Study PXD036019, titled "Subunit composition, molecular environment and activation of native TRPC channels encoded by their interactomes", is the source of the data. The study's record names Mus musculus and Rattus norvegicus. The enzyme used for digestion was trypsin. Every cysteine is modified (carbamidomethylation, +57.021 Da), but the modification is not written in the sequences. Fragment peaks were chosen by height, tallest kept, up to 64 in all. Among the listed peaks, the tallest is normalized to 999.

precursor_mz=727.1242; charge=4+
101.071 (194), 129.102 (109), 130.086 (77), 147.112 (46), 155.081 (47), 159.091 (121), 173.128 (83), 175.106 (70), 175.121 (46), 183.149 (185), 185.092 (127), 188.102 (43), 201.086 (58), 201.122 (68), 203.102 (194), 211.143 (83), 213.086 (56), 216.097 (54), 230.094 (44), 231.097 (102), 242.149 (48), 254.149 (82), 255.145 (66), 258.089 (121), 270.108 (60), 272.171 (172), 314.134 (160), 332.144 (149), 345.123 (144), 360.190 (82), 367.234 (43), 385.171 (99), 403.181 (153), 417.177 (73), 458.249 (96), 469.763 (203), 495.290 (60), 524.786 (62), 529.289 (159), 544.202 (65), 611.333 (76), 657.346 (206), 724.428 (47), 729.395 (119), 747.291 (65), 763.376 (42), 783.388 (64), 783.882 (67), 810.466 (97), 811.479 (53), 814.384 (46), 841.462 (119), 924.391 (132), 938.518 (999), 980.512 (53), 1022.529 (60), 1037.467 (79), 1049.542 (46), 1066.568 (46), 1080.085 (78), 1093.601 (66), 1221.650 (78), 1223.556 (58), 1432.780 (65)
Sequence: TTEAPCSPGSQQTKPGVIQPLAQAWPR
Estimated confidence: 99%
Close rivals: none in contention
Modified residues: only the fixed ones; Formula: C126H201N37O40S; Calculated mass: 2904.4552 Da; Mass error: +4.3 ppm; Intensity explained: 71%; Bond coverage: 12 of 26; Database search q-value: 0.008; From protein: Protein scribble homolog (Scrib, Q80U72); Organism: Mus musculus
What each peak is:
* 175.12 = y1
* 272.17 = y2
* 458.25 = y3
* 529.29 = y4
* 657.35 = y5
* 841.46 = y7
* 938.52 = y8
* 469.76 = y8++
* 1066.57 = y9
* 1080.09 = y20++
* 203.10 = b2
* 332.14 = b3
* 403.18 = b4
* 747.29 = b7
* 255.15 = y2-NH3
* 1049.54 = y9-NH3
* 185.09 = b2-H2O
* 314.13 = b3-H2O
* 385.17 = b4-H2O
* 175.11 = a2
* 155.08 = internal PG
* 183.15 = internal PL-CO
* 188.10 = internal SQ-CO
* 201.09 = internal EA
* 211.14 = internal PL
* 213.09 = internal TE-H2O
* 216.10 = internal SQ
* 230.09 = internal PC-CO
* 231.10 = internal TE
* 242.15 = internal IQ
* 254.15 = internal PGV
* 258.09 = internal PC
* 345.12 = internal PCS
* 367.23 = internal PGVI
* 495.29 = internal PGVIQ
* 101.07 = immonium Q
* 159.09 = immonium W